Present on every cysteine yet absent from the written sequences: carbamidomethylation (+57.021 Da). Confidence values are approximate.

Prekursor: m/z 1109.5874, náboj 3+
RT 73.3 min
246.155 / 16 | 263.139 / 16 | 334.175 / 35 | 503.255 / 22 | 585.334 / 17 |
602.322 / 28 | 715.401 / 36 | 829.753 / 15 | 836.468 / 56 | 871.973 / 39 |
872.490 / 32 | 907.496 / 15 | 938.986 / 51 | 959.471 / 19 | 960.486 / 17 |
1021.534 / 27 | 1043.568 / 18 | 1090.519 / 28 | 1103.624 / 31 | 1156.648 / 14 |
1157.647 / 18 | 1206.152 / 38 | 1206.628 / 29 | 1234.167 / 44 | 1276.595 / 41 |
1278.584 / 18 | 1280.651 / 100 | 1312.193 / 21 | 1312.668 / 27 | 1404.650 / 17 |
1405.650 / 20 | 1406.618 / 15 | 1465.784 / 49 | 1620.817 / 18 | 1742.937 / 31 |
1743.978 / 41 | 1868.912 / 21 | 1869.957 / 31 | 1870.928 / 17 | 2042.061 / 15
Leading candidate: VYAIN[+0.9840]AAGVGPASLPSDPVTARDPVAPPGPPFPK
Probability correct: 0.35
Precursor neutral mass: 3325.740 Da
Peaks accounted for: 263.14 b2, 334.18 b3, 585.33 y5, 836.47 y8, 871.97 y17++, 907.50 y9, 1021.53 y20++, 1103.62 y11, 1234.17 y25++, 1312.19 y27++, 1742.94 y17, 2042.06 y20

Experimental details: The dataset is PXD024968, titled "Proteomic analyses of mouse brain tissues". Sample source (organism): Mus musculus. Enzyme: trypsin. Mass spectrometer Q Exactive HF, fragmentation HCD.